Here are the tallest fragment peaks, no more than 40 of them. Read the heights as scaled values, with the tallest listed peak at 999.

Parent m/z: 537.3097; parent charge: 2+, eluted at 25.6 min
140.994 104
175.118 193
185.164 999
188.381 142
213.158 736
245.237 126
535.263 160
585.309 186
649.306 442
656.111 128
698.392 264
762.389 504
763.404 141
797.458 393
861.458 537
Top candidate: LVVLNAM[+15.9949]AAR
ID confidence: 99%
PTMs: oxidation on M7 | Theoretical neutral mass: 1072.6063 Da | Explained intensity: 87% | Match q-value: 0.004 | Observed mass: 1072.605 Da
What each peak is: 175.12 y_1 | 535.26 y_5 | 649.31 y_6 | 762.39 y_7 | 861.46 y_8 | 213.16 b_2 | 585.31 y_6-CH4SO | 698.39 y_7-CH4SO | 797.46 y_8-CH4SO | 185.16 a_2

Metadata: Proteins were subjected to digestion with trypsin. Fragmentation was carried out by HCD, with Orbitrap Exploris 480 as the instrument.